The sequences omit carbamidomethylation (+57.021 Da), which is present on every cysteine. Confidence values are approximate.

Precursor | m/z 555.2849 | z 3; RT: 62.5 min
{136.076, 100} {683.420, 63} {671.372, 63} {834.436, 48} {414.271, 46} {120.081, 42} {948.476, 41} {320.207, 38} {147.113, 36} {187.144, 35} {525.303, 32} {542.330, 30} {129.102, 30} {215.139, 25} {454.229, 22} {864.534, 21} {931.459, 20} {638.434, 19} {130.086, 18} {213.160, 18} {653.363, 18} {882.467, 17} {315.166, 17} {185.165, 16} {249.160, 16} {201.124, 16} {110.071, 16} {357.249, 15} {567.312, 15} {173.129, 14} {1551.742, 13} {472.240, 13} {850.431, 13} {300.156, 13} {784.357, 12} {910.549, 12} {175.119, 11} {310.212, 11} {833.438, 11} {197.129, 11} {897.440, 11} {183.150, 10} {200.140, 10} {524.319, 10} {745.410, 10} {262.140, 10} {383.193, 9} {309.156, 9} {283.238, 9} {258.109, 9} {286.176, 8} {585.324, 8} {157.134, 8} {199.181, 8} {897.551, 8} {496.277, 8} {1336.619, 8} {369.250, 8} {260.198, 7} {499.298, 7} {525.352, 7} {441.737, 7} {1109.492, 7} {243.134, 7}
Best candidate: LTIADAMNYEQGPIK
Match confidence: very strong
Molecular formula: C73H118N18O24S
Mass error: +2.5 ppm
Matched intensity: 53%
Bond coverage: 11 of 14
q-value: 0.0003
Observed mass: 1662.833 Da
Order taken from the database: L1-T2, A4-A6
Peaks accounted for: {"129.102": "y1-18", "130.086": "y1-17", "136.076": "imm. Y", "147.113": "y1", "187.144": "a2", "197.129": "b2-18", "215.139": "b2", "258.109": "int. EQ", "260.198": "y2", "286.176": "int. TIA", "300.156": "int. IAD", "310.212": "b3-18", "357.249": "y3", "414.271": "y4", "496.277": "b5-18", "525.303": "y5-17", "542.330": "y5", "567.312": "b6-18", "585.324": "b6", "653.363": "y6-18", "671.372": "y6", "834.436": "y7", "931.459": "y8-17", "948.476": "y8", "1336.619": "y12"}

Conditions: Protease used: trypsin. The instrument used was Orbitrap Exploris 480.